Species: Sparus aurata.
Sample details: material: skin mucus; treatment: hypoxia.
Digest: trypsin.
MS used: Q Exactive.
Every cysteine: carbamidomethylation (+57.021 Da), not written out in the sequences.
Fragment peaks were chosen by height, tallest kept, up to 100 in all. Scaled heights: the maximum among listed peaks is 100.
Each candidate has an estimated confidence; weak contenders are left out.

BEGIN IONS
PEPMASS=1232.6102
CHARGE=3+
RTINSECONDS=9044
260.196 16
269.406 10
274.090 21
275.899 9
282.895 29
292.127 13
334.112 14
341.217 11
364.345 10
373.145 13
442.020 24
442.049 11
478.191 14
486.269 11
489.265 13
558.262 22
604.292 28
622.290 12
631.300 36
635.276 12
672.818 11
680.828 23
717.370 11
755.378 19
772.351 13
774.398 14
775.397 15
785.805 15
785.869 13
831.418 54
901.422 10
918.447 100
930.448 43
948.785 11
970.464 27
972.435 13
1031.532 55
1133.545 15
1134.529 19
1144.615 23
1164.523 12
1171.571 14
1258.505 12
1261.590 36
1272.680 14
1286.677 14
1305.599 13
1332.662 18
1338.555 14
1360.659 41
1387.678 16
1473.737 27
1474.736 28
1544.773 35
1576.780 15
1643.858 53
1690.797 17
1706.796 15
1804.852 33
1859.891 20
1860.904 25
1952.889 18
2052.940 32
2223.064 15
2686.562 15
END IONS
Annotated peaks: y2 (260.196), y4 (489.265), y5 (604.292), y6 (717.370), y7 (774.398), y8 (831.418), y9 (918.447), y10 (1031.532), y11 (1144.615), y12 (1272.680), y13 (1387.678), y14 (1474.736), y16 (1690.797), y17 (1804.852), y19 (2052.940), y21 (2223.064), b7 (755.378), b9 (970.464), b10 (1133.545), b11 (1261.590), b11 2+ (631.300), b12 (1360.659), b12 2+ (680.828), b13 (1473.737), b14 (1544.773), b15 (1643.858), y9-NH3 (901.422), b10-H2O 2+ (558.262), b11-H2O 2+ (622.290), a12 (1332.662), internal YQ (292.127), internal QVL (341.217), internal TFND (478.191)
Best hit: GAIHTFQNTYQVLAVTFNDTSDQILSGGIDNDIK, very strong
Mods: none
Calculated mass: 3694.8115 Da
Bonds covered: 22 of 33
From protein: U5 small nuclear ribonucleoprotein 40 kDa protein (SNRNP40, A0A671U937)
Position in protein: 175-208
Species: Sparus aurata
Order not fixed by the main ion series: G1-Q7, N8-T9, T16-F17, D19-T20, N31-D32, I33-K34